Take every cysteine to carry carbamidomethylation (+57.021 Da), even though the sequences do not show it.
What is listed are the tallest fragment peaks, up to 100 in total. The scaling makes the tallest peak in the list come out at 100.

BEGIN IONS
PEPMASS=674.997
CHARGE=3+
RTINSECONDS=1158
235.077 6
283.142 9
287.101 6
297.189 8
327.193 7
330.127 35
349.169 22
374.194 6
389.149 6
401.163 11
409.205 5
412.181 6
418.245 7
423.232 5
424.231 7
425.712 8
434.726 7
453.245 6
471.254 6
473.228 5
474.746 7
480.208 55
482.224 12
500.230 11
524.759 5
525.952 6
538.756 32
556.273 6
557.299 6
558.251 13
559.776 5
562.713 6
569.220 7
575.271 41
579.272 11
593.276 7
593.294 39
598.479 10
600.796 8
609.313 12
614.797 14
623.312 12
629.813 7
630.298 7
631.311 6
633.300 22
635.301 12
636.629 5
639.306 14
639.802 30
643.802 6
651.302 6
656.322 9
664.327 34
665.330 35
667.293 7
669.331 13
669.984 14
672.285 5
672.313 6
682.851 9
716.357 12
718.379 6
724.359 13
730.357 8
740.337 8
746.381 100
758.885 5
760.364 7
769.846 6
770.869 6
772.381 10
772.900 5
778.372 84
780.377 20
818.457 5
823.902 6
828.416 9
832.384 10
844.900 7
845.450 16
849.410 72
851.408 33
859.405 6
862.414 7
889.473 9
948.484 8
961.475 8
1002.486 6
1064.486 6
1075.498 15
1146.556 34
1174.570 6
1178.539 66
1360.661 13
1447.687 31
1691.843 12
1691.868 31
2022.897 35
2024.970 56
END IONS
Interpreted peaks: [(283.142, "b3-H2O"), (330.127, "VN[Deamidated]D internal"), (349.169, "y3"), (401.163, "N[Deamidated]DVA internal"), (423.232, "b8++"), (474.746, "y9++"), (480.208, "y4"), (579.272, "b11-NH3++"), (593.294, "y5"), (614.797, "b12-NH3++"), (623.312, "b12++"), (630.298, "y12-H2O++"), (633.300, "b6"), (639.306, "y12++"), (664.327, "y6"), (669.331, "precursor-NH3+++"), (724.359, "y14++"), (746.381, "b7"), (760.364, "y7-H2O"), (772.381, "b15++"), (778.372, "y7"), (828.416, "b8-NH3"), (832.384, "y8-NH3"), (845.450, "b8"), (849.410, "y8"), (948.484, "y9"), (1075.498, "b10"), (1174.570, "b11"), (1178.539, "y11"), (1447.687, "y14")]
Likeliest peptide: GDKFQGLVN[Deamidated]DVANALMDSK
Confidence: very likely
Alternatives: nothing close
Modifications: deamidation on N9; Elemental formula: C86H139N23O31S; Theoretical neutral mass: 2021.9728 Da; Bonds covered: 11 of 18; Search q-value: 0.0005; Protein match: Elongation factor Ts (tsf, B2UPX5); Order taken from the database: G1-Q5, N9-D10, D17-K19

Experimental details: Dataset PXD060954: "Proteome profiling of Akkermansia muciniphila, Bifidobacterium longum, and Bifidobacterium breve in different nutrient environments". Sample species: Akkermansia muciniphila ATCC BAA-835. The sample: strain: ATCC BAA-835; treatment: monoculture; medium: BHI base medium; material: cell pellet; time: 24 h. Proteins were cut into peptides with trypsin. Acquired on timsTOF Pro.